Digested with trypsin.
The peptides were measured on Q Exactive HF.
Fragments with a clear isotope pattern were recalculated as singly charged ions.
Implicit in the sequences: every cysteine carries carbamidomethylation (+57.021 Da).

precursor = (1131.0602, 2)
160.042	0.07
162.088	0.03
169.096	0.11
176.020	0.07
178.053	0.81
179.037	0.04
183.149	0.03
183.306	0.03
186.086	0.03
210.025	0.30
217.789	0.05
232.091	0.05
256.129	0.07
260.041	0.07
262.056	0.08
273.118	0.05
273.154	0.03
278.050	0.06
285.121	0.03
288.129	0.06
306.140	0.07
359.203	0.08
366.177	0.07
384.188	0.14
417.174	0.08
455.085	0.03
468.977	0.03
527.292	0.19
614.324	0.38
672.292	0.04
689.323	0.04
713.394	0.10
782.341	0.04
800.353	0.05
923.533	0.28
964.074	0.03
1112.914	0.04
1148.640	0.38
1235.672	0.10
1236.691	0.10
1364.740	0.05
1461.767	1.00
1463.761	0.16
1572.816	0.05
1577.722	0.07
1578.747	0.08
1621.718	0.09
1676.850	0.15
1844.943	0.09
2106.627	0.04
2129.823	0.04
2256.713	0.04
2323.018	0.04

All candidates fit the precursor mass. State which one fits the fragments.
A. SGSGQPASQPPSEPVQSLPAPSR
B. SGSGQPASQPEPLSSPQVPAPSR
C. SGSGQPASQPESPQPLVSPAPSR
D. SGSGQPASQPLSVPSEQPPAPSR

C. For the b and y ions, the match counts are 11 for A, 11 for B, 14 for C and 10 for D.

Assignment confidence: confident
Assigned peaks:
ion	m/z
y14	1461.77
y11	1148.64
y6	614.32
y9	923.53
y5	527.29
y16	1676.85
internal QPAS	384.19
internal PA	169.10
y12	1235.67
y7	713.39
y18	1844.94
b5	417.17
y3	359.20
internal PAS	256.13
b3	232.09
y15-NH3	1572.82
internal SGQ	273.12
b9	800.35
b9-H2O	782.34
b8	672.29
internal GQ	186.09